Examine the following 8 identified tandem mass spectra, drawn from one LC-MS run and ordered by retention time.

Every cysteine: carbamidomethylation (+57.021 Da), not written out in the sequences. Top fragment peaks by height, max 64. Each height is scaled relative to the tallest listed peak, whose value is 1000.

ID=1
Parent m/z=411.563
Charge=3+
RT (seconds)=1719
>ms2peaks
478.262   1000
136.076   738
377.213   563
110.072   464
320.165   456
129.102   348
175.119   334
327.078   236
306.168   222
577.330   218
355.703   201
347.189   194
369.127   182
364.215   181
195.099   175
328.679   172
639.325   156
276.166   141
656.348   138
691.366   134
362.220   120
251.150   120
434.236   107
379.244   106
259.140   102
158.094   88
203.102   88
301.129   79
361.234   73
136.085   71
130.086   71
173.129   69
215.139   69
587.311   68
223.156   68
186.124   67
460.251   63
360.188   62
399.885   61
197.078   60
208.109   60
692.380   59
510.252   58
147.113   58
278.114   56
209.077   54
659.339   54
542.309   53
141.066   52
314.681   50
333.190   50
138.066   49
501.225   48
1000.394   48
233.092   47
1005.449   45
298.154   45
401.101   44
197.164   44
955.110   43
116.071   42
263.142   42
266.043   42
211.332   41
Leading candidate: KLHYNVTTTR
Chance of being right: 0.99
PTMs: none
Formula: C54H89N17O16
Explained intensity: 62%
Fragment annotation:
ion	m/z
y1	175.119
y2	276.166
y3	377.213
y4	478.262
y5	577.330
y6	691.366
b3	379.244
b4	542.309
b5	656.348
b5^2	328.679
y1-NH3	158.094
y2-NH3	259.140
y3-NH3	360.188
y4-H2O	460.251
b3-H2O	361.234
b3-NH3	362.220
b4-NH3^2	263.142
b5-NH3	639.325
b5-NH3^2	320.165
TT internal	203.102
LH-CO internal	223.156
LH internal	251.150
YN internal	278.114
HY internal	301.129
immonium H	110.072
immonium Y	136.076

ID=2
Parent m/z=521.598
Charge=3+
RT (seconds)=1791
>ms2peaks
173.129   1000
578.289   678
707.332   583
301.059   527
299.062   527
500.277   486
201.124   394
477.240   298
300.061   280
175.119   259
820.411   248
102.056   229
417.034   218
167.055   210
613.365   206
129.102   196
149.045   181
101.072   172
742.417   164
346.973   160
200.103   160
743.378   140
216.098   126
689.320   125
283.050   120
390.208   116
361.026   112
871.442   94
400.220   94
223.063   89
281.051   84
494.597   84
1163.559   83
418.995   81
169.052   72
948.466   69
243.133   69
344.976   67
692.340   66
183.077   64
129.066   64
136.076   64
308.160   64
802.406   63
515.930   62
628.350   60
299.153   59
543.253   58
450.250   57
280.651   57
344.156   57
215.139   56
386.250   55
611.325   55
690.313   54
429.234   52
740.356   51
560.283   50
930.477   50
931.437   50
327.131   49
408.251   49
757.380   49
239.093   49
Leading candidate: TVAQSQQLETSSQR
Chance of being right: 0.99
PTMs: none
Formula: C62H107N21O26
Explained intensity: 51%
Fragment annotation:
ion	m/z
y1	175.119
y3	390.208
y4	477.240
y5	578.289
y6	707.332
y7	820.411
y8	948.466
y10	1163.559
b2	201.124
b4	400.220
b7	743.378
y5-H2O	560.283
y6-H2O	689.320
y6-NH3	690.313
y7-H2O	802.406
y8-H2O	930.477
y8-NH3	931.437
a2	173.129
p-NH3^3	515.930
AQ internal	200.103
LE-CO internal	215.139
QS internal	216.098
LE internal	243.133
QSQ internal	344.156
immonium Q	101.072
immonium E	102.056

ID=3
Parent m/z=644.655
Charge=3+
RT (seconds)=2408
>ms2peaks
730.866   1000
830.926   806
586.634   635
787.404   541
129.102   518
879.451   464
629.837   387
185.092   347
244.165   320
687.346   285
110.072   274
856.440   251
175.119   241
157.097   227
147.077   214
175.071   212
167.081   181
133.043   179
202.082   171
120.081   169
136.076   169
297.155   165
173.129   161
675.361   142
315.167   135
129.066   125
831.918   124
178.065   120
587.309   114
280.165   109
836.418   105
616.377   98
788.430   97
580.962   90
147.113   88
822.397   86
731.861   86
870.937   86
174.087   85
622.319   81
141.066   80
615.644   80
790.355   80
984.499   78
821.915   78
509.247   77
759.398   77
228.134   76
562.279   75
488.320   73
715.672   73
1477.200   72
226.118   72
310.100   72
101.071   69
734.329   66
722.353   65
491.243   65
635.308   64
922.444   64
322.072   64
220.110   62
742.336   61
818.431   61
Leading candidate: SSPSLSDSYSHLSGRPVR
Chance of being right: 0.90
PTMs: none
Formula: C81H130N26O29
Explained intensity: 55%
Fragment annotation:
ion	m/z
y1	175.119
y11^2	629.837
y12^2	687.346
y13^2	730.866
y14^2	787.404
y15^2	830.926
y16^2	879.451
y16^3	586.634
y17^3	615.644
b2	175.071
y13-NH3^2	722.353
y15-H2O^2	821.915
y16-NH3^2	870.937
a2	147.077
SP-CO internal	157.097
SP-H2O internal	167.081
SP internal	185.092
immonium H	110.072
immonium Y	136.076

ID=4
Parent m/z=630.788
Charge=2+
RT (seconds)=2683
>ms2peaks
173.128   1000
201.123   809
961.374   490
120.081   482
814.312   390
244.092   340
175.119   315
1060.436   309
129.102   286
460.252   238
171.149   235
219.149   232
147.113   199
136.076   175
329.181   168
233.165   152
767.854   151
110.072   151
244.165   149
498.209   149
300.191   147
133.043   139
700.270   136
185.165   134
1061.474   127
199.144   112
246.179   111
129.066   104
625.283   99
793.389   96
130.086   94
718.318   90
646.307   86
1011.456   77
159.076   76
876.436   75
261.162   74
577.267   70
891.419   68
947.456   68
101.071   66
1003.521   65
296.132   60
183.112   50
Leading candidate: SIVFNSDYCR
Chance of being right: 0.99
PTMs: only the fixed ones
Formula: C54H81N15O18S
Explained intensity: 53%
Fragment annotation:
ion	m/z
y1	175.119
y3	498.209
y5	700.270
y6	814.312
y7	961.374
y8	1060.436
b2	201.123
b3	300.191
b2-H2O	183.112
a2	173.128
immonium F	120.081
immonium C(cam)	133.043
immonium Y	136.076

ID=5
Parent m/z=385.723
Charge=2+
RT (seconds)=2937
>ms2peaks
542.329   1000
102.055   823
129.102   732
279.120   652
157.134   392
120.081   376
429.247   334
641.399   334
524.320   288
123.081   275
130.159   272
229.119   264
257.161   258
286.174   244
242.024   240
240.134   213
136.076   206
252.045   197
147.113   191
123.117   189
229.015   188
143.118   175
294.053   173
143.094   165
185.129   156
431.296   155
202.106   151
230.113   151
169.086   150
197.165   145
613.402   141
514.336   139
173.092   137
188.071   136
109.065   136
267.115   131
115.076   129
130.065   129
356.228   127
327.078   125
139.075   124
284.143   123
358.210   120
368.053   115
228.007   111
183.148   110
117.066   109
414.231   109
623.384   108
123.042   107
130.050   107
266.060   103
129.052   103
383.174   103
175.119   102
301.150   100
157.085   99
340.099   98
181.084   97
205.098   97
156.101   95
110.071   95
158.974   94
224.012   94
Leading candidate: VELANPK
Chance of being right: 0.90
PTMs: none
Formula: C34H59N9O11
Explained intensity: 27%
Fragment annotation:
ion	m/z
y1	147.113
y3	358.210
y4	429.247
y5	542.329
b2	229.119
y1-H2O	129.102
immonium E	102.055

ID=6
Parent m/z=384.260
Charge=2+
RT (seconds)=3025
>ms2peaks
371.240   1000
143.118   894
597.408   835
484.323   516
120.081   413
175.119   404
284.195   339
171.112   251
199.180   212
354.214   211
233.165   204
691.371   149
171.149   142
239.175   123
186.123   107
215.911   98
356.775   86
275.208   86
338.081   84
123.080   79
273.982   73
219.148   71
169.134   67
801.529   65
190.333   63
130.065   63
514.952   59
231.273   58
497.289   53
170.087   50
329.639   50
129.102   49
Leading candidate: GLLLPVR
Chance of being right: 0.95
PTMs: none
Formula: C36H66N10O8
Explained intensity: 64%
Fragment annotation:
ion	m/z
y1	175.119
y3	371.240
y4	484.323
y5	597.408
b2	171.112
b3	284.195
y3-NH3	354.214
a2	143.118

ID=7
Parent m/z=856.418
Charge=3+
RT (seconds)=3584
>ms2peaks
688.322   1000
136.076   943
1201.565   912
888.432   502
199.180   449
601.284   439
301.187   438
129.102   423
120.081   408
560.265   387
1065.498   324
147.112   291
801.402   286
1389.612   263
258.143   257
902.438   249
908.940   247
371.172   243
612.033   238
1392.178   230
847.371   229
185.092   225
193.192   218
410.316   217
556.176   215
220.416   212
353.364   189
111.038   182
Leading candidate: IGM(ox)PCLTLYLTSPSESLGAGSDGPK
Chance of being right: 0.90
PTMs: oxidation on M3
Formula: C110H179N27O39S2
Explained intensity: 68%
Fragment annotation:
ion	m/z
y1	147.112
y3	301.187
y6	560.265
y9	801.402
y10	888.432
y13	1201.565
y13^2	601.284
b6	688.322
b8	902.438
b9	1065.498
y1-H2O	129.102
SP internal	185.092
SLG internal	258.143
PCL internal	371.172
immonium Y	136.076

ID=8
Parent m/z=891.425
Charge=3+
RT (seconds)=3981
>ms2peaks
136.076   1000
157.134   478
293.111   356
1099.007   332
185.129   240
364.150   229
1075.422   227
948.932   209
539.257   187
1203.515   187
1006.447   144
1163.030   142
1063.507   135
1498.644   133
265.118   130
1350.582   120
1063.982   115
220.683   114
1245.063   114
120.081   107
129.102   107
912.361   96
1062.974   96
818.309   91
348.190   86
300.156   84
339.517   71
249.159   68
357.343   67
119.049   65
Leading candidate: ALYEALDLQSAFFKYEEDSYNR
Chance of being right: 0.90
PTMs: none
Formula: C122H174N28O40
Explained intensity: 73%
Fragment annotation:
ion	m/z
y4	539.257
y7	912.361
y8	1075.422
y9	1203.515
y10	1350.582
y15^2	948.932
y16^2	1006.447
y17^2	1062.974
y19^2	1163.030
b2	185.129
b3	348.190
a2	157.134
YE-CO internal	265.118
YE internal	293.111
YEA internal	364.150
immonium F	120.081
immonium Y	136.076

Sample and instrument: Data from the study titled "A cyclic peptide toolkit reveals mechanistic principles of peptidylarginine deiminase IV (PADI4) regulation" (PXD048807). Taxonomy: Mus musculus. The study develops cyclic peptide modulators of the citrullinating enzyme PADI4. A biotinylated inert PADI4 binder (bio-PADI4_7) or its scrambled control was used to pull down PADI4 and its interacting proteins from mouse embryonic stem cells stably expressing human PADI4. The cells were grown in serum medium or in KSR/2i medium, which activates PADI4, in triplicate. Recorded for this sample: strain: E14 mouse embryonic stem cells; material: cell lysate; genotype: stable expression of human PADI4; extract: cyclic peptide pull-down. The digest was prepared with trypsin. Mass spectrometer: Q Exactive. Fragmentation method: HCD.